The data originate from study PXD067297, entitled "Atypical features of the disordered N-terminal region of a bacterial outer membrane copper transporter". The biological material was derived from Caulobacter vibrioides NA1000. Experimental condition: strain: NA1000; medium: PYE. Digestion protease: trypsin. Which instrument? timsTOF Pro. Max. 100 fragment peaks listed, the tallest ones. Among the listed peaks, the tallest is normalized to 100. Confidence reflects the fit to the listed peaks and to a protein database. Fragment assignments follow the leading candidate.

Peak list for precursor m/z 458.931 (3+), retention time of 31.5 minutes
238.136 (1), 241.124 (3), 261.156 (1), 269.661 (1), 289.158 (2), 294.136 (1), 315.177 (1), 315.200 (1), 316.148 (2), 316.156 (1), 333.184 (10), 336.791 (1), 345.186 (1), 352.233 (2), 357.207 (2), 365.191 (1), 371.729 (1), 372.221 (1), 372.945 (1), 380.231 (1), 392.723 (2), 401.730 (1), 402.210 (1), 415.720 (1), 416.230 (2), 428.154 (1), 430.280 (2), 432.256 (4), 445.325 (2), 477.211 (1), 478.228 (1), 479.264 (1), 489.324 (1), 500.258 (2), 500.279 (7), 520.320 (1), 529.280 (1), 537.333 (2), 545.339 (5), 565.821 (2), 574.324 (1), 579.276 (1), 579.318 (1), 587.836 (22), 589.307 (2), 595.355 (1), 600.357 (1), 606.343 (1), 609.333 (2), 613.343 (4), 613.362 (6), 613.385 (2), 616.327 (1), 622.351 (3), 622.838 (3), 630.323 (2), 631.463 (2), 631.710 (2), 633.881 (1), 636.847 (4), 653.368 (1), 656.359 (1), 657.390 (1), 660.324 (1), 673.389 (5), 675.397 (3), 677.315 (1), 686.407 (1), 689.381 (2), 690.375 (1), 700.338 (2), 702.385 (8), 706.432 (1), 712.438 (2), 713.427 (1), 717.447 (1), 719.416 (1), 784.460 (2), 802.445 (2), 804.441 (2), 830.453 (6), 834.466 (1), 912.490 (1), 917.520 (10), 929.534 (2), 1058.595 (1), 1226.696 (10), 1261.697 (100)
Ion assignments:
m/z 333.184: y3 +TGR
m/z 432.256: y4 +V
m/z 545.339: y5 +L
m/z 673.389: y6 +Q
m/z 917.520: y8 +PF
m/z 587.836: y10^2 +TR
m/z 1261.697: y11 +S
m/z 702.385: b6
m/z 830.453: b7 +Q
m/z 315.177: y3-H2O
m/z 316.156: y3-NH3
m/z 802.445: y7-H2O
m/z 401.730: y7-H2O^2
m/z 579.318: y10-NH3^2
m/z 622.351: y11-H2O^2
m/z 622.838: y11-NH3^2
m/z 345.186: internal STR
Match: ISTRPFQLVTGR
How sure: secure, 99%
Also possible: none in contention
Modifications: none | Formula: C61H103N19O17 | Calculated monoisotopic mass: 1373.7779 Da | Source protein: S-(hydroxymethyl)glutathione dehydrogenase (CCNA_02601, A0A0H3CCJ0) | Location: 296-307 | Measured neutral mass: 1373.771 Da | Residues the ladder does not order: T3-R4, P5-F6, T10-R12